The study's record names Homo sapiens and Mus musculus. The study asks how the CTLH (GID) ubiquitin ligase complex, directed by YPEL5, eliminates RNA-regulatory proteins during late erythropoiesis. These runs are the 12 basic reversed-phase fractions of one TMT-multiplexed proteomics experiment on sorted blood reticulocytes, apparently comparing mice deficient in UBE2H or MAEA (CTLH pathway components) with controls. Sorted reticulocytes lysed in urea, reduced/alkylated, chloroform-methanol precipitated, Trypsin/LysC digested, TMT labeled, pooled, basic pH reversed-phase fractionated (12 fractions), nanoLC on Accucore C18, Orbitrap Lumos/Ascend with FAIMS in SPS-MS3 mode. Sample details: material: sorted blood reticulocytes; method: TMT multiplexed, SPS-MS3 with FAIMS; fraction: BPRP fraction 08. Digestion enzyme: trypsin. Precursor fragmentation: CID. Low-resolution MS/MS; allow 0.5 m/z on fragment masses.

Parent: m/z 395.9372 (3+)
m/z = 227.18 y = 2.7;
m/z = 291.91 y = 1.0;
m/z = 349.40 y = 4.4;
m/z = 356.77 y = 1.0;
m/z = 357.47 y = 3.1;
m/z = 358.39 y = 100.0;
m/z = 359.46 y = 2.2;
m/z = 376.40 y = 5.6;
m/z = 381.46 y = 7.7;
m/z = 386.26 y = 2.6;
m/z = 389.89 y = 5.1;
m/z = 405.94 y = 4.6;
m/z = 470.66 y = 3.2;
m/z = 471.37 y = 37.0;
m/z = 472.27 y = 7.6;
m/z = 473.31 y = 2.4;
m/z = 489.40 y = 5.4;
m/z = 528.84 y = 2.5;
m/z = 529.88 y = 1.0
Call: [+229.1629]-GPSLLLK[+229.1629]
How sure: moderate
Other possibilities: none in contention
Observed mass: 1184.790 Da
Assignments: 358.39 = y4²⁺; 471.37 = b3; 472.27 = b3+i; 376.40 = y1; 489.40 = y2; 405.94 = b6²⁺